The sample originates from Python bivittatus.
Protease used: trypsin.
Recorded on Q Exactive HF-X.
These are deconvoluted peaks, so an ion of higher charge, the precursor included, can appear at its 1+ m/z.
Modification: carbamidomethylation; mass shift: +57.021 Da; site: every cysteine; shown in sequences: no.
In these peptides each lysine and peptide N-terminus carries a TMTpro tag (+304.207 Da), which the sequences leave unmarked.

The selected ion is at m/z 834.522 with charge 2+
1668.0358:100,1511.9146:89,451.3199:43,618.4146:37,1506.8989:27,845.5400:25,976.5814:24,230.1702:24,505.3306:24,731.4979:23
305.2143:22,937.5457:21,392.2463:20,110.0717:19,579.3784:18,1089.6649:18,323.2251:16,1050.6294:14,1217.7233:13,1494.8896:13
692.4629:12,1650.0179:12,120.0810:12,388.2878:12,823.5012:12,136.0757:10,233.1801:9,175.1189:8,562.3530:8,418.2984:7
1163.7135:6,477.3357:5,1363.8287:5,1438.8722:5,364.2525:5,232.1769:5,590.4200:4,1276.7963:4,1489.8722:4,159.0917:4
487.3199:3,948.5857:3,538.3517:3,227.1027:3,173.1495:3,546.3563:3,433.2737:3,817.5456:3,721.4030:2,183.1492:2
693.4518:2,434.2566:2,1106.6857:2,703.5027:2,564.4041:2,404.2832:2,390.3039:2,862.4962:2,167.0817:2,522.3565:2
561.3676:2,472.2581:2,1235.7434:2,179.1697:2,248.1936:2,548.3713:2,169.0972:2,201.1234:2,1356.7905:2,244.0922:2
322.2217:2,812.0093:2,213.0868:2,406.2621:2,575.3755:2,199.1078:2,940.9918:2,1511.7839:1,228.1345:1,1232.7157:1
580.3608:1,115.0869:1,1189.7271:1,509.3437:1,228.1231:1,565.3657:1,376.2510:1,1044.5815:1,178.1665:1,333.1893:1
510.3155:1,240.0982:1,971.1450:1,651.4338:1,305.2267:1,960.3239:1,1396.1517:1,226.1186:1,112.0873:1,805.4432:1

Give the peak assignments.
y1+ (451.3199), y2+ (579.3784), y3+ (692.4629), y4+ (823.5012), y5+ (937.5457), y6+ (1050.6294), y7+ (1163.7135), y8+ (1276.7963), b1+ (392.2463), b2+ (505.3306), b3+ (618.4146), b4+ (731.4979), b5+ (845.5400), b6+ (976.5814), b7+ (1089.6649), b8+ (1217.7233), y2-H2O+ (561.3676), y2-NH3+ (562.3530), b2-H2O+ (487.3199), a1+ (364.2525), a2+ (477.3357), a3+ (590.4200), a4+ (703.5027), a5+ (817.5456), a6+ (948.5857), a8+ (1189.7271), precursor+ (1668.0358), internal LLNM (472.2581), tag ion (305.2143)

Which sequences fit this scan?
{"SLLLNMLQK": 0.99}

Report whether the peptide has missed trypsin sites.
None.

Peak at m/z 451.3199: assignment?
m/z 451.3199, ion y1+, the last residue (K), charge 1+.

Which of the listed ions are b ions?
b1, b2, b3, b4, b5, b6, b7 and b8.